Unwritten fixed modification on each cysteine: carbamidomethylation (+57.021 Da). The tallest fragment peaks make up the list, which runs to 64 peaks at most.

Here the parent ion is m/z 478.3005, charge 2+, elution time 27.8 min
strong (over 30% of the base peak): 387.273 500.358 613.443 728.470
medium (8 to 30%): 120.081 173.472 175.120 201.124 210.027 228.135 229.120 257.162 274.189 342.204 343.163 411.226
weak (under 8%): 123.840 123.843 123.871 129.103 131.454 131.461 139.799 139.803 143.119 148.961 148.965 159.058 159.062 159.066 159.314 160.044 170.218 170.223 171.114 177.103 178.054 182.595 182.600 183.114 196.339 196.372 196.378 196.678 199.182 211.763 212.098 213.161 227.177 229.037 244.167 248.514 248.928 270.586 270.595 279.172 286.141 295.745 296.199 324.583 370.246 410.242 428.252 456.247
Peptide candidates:
#1 GGLDILIVR [high]
Molecular formula: C43H78N12O12
Calculated monoisotopic mass: 954.5862 Da
Precursor error: +0.2 ppm
Explained intensity: 70%
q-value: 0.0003
From protein: 3-isopropylmalate dehydrogenase (leuB, Q1Q7G3)
Protein positions: 128-136
Taxon: Kuenenia stuttgartiensis
Specificity: one end was not made by the enzyme
Order not shown by the fragments: G1-L3
Peak annotations: {"int(GL-CO)": 143.119, "int(GL)": 171.114, "y1": 175.120, "int(IL-CO)": 199.182, "int(LD-CO)": 201.124, "int(IV)": 213.161, "int(IL)": 227.177, "b3": 228.135, "int(LD)": 229.120, "y2-NH3": 257.162, "y2": 274.189, "int(GLD)": 286.141, "int(LDI)": 342.204, "b4": 343.163, "y3-NH3": 370.246, "y3": 387.273, "a5": 428.252, "b5": 456.247, "y4": 500.358, "y5": 613.443, "y6": 728.470}

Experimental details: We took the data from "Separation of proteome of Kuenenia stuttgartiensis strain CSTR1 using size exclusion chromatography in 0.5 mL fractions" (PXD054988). The sample material stems from Candidatus Kuenenia stuttgartensis. Sample details: run type: fraction series; strain: CSTR1; material: cell extract; extract: size exclusion fraction F17 (0.5 mL); fraction: F17. Digest: trypsin. Tandem mass spectra were obtained on Orbitrap Fusion by means of HCD fragmentation.